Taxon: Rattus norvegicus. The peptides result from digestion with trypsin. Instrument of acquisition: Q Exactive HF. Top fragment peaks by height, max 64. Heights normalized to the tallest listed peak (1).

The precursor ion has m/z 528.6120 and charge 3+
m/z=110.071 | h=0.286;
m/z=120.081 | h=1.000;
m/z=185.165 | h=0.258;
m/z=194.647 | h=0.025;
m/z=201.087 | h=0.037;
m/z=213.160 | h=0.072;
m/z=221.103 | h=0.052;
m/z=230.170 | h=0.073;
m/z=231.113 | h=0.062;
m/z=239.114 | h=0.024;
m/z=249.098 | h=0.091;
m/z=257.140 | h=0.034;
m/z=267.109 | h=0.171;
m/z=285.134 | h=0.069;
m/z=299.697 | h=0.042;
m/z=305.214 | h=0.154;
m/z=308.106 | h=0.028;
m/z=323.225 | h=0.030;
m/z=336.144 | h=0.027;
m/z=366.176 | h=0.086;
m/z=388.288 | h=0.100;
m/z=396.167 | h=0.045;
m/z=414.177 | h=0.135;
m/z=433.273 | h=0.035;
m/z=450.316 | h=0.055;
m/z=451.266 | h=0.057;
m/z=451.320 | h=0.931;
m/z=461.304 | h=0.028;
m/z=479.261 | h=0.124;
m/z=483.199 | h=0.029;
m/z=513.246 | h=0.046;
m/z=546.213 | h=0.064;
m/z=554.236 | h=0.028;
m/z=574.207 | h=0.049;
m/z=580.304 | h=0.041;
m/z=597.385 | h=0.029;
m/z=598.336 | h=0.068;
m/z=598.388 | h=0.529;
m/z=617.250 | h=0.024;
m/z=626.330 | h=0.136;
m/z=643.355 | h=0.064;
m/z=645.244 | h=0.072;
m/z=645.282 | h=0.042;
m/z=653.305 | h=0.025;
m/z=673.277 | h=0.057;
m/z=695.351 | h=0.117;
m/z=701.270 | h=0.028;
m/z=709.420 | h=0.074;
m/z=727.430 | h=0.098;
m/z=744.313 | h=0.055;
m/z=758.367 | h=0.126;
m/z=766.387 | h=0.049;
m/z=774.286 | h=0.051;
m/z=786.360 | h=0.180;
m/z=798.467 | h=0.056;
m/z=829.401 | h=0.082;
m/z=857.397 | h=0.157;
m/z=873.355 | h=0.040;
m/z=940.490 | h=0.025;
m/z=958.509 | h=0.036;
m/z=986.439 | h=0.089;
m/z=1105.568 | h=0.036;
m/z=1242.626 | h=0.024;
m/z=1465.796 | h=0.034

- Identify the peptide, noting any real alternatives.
  LVEHFC[+57.0215]AEFK[+304.2071]
Match confidence: very high

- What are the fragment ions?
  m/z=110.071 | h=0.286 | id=imm H;
m/z=120.081 | h=1.000 | id=imm F;
m/z=185.165 | h=0.258 | id=a2;
m/z=194.647 | h=0.025 | id=?;
m/z=201.087 | h=0.037 | id=internal-AE;
m/z=213.160 | h=0.072 | id=b2;
m/z=221.103 | h=0.052 | id=?;
m/z=230.170 | h=0.073 | id=?;
m/z=231.113 | h=0.062 | id=?;
m/z=239.114 | h=0.024 | id=internal-EH-CO;
m/z=249.098 | h=0.091 | id=internal-EH-H2O;
m/z=257.140 | h=0.034 | id=internal-HF-CO;
m/z=267.109 | h=0.171 | id=internal-EH;
m/z=285.134 | h=0.069 | id=internal-HF;
m/z=299.697 | h=0.042 | id=y2++;
m/z=305.214 | h=0.154 | id=cleaved tag;
m/z=308.106 | h=0.028 | id=internal-FC[+57.0215];
m/z=323.225 | h=0.030 | id=?;
m/z=336.144 | h=0.027 | id=?;
m/z=366.176 | h=0.086 | id=internal-VEH;
m/z=388.288 | h=0.100 | id=?;
m/z=396.167 | h=0.045 | id=internal-EHF-H2O;
m/z=414.177 | h=0.135 | id=internal-EHF;
m/z=433.273 | h=0.035 | id=?;
m/z=450.316 | h=0.055 | id=?;
m/z=451.266 | h=0.057 | id=a4;
m/z=451.320 | h=0.931 | id=y1;
m/z=461.304 | h=0.028 | id=?;
m/z=479.261 | h=0.124 | id=b4;
m/z=483.199 | h=0.029 | id=?;
m/z=513.246 | h=0.046 | id=internal-VEHF;
m/z=546.213 | h=0.064 | id=?;
m/z=554.236 | h=0.028 | id=?;
m/z=574.207 | h=0.049 | id=internal-EHFC[+57.0215];
m/z=580.304 | h=0.041 | id=?;
m/z=597.385 | h=0.029 | id=?;
m/z=598.336 | h=0.068 | id=a5;
m/z=598.388 | h=0.529 | id=y2;
m/z=617.250 | h=0.024 | id=?;
m/z=626.330 | h=0.136 | id=b5;
m/z=643.355 | h=0.064 | id=?;
m/z=645.244 | h=0.072 | id=?;
m/z=645.282 | h=0.042 | id=?;
m/z=653.305 | h=0.025 | id=?;
m/z=673.277 | h=0.057 | id=?;
m/z=695.351 | h=0.117 | id=?;
m/z=701.270 | h=0.028 | id=?;
m/z=709.420 | h=0.074 | id=y3-H2O;
m/z=727.430 | h=0.098 | id=y3;
m/z=744.313 | h=0.055 | id=?;
m/z=758.367 | h=0.126 | id=a6;
m/z=766.387 | h=0.049 | id=?;
m/z=774.286 | h=0.051 | id=?;
m/z=786.360 | h=0.180 | id=b6;
m/z=798.467 | h=0.056 | id=y4;
m/z=829.401 | h=0.082 | id=a7;
m/z=857.397 | h=0.157 | id=b7;
m/z=873.355 | h=0.040 | id=?;
m/z=940.490 | h=0.025 | id=y5-H2O;
m/z=958.509 | h=0.036 | id=?;
m/z=986.439 | h=0.089 | id=b8;
m/z=1105.568 | h=0.036 | id=y6;
m/z=1242.626 | h=0.024 | id=y7;
m/z=1465.796 | h=0.034 | id=?